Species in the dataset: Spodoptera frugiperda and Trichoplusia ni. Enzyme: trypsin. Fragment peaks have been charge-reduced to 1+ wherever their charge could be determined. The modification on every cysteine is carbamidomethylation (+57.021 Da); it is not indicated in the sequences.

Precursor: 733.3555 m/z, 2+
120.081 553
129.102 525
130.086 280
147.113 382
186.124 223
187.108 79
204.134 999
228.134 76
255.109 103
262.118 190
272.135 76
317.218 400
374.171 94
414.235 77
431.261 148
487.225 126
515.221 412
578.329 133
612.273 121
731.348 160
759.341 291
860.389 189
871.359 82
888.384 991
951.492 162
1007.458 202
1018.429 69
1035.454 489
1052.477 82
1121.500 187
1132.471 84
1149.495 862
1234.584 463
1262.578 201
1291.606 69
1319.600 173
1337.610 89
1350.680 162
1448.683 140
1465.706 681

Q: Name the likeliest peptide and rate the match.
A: DRNEPFEFNLGK
Reliability: almost certain

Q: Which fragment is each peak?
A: 147.113 is y1+; 204.134 is y2+; 317.218 is y3+; 431.261 is y4+; 578.329 is y5+; 951.492 is y8+; 1350.680 is y11+; 272.135 is b2+; 515.221 is b4+; 612.273 is b5+; 759.341 is b6+; 888.384 is b7+; 1035.454 is b8+; 1149.495 is b9+; 1262.578 is b10+; 1319.600 is b11+; 129.102 is y1-H2O+; 130.086 is y1-NH3+; 186.124 is y2-H2O+; 187.108 is y2-NH3+; 414.235 is y4-NH3+; 255.109 is b2-NH3+; 871.359 is b7-NH3+; 1018.429 is b8-NH3+; 1132.471 is b9-NH3+; 487.225 is a4+; 731.348 is a6+; 860.389 is a7+; 1007.458 is a8+; 1121.500 is a9+; 1234.584 is a10+; 1291.606 is a11+; 1465.706 is p+; 228.134 is internal NL; 262.118 is internal FN; 374.171 is internal EPF; 120.081 is imm. F

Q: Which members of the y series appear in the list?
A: y1, y2, y3, y4, y5, y8 and y11.

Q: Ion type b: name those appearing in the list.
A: b2, b4, b5, b6, b7, b8, b9, b10 and b11.

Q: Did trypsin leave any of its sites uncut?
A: The number of missed sites is 1: after R2.